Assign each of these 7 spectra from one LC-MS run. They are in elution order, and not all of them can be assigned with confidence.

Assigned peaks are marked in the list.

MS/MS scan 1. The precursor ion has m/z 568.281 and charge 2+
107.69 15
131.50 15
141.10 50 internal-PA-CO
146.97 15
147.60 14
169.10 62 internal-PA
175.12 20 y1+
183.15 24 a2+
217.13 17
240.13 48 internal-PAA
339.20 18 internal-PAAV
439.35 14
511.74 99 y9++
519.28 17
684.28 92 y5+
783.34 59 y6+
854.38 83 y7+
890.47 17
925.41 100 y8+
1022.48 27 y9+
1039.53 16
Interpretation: IPAAVGDYC[+71.0371]R - 0.70

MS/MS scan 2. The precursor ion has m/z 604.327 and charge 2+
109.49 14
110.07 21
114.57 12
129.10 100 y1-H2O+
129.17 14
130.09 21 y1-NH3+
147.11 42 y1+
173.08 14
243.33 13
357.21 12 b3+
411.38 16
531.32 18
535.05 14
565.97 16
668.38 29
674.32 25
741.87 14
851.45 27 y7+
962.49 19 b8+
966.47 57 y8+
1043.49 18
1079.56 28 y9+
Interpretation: KIDVAC[+71.0371]NFVK - 0.70

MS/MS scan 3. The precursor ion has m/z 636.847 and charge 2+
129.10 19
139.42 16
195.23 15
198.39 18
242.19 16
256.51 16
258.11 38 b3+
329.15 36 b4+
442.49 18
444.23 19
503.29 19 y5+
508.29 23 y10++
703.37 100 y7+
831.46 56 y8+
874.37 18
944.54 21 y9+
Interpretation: AADALKAEGISAR - 0.90
Modified residues: none | Species: Eubacterium maltosivorans

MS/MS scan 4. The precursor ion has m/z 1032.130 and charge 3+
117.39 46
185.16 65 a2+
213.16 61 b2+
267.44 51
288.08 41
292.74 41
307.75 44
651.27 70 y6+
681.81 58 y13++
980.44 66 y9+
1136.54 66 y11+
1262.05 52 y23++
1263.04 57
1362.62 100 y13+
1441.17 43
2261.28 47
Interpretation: LVMNLGYSHPVEM[+15.9949]EDPEGVETVCDGQTK with an M+1 precursor - 0.40 or LVMN[+0.9840]LGYSHPVEM[+15.9949]EDPEGVETVCDGQTK - 0.15
Either deamidation, or the instrument picked a heavier isotope.

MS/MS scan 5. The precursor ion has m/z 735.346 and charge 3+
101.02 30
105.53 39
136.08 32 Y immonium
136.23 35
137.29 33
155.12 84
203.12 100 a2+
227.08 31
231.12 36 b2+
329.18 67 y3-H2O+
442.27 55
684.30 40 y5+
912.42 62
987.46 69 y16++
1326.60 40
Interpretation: VMYENIKEDAVDLC[+71.0371]YEAK - 0.40

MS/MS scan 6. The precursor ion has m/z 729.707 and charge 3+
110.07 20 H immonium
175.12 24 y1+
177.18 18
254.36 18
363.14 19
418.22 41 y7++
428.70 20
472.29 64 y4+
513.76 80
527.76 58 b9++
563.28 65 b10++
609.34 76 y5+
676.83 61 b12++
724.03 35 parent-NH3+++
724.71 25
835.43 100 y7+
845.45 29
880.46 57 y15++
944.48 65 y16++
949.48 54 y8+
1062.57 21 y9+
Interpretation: DAIQAFRDHALNPEHPVTR - 0.99
Modified residues: none | Species: Eubacterium maltosivorans

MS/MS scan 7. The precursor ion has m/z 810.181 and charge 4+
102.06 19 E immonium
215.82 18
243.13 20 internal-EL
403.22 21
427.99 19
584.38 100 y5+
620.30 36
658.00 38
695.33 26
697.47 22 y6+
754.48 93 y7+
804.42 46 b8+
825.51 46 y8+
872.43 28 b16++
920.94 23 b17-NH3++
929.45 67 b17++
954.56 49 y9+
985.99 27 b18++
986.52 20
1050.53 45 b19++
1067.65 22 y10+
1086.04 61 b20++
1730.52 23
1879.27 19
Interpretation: ALKYN[+0.9840]GGVPKDELNNENLEALEAGLPNLLK - 0.80

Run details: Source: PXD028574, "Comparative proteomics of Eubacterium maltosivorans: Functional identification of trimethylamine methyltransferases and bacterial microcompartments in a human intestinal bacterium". Species of origin: Eubacterium maltosivorans. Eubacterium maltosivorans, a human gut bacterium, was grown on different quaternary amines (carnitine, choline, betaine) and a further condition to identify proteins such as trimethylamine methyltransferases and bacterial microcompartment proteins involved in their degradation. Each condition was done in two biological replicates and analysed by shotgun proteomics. Cell pellets were sonicated, reduced (DTT), denatured (urea), alkylated (acrylamide), cleaned up by PAC on speedbeads, trypsin-digested overnight; peptides analysed by nanoLC-MS/MS on an Orbitrap Exploris 480. Sample conditions: material: cells; medium: basal medium with 2.5 g/L peptone and 2.5 g/L yeast extract; treatment: carnitine; dose: 20 mM; time: late exponential phase. Proteolysis: trypsin. Setup: Orbitrap Exploris 480, HCD.